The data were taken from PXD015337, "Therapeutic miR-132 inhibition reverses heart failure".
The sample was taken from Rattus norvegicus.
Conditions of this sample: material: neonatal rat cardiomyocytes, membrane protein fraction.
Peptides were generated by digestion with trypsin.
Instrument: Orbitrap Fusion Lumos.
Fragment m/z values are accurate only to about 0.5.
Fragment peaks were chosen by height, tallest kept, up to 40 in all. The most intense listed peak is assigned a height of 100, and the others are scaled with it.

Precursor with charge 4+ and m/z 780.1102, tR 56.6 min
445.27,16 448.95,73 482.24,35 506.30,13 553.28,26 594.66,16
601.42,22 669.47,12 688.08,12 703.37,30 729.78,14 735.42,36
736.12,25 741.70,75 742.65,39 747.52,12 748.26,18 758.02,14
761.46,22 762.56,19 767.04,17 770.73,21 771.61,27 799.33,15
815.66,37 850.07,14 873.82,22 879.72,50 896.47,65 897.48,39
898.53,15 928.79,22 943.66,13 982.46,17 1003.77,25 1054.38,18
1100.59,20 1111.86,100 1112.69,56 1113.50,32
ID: GETLRTELPEKEVFSSSDTDPDMAFC[Carbamidomethyl]R [0.90]
Modifications: carbamidomethylation on C26 | Theoretical neutral mass: 3116.4067 Da | Backbone bonds with an ion: 8 of 26 | Protein match: Multifunctional procollagen lysine hydroxylase and glycosyltransferase LH3 (Plod3, Q5U367) | Location: 472-498
Ion assignments: 448.95 y7^2+, 482.24 y3, 506.30 y8^2+, 553.28 y4, 703.37 b19^3+, 741.70 b20^3+ or b13^2+, 799.33 y6, 815.66 b14^2+, 879.72 b24^3+, 896.47 y7, 897.48 y7 M+1, 928.79 b25^3+, 1003.77 b18^2+, 1054.38 b19^2+, 1111.86 b20^2+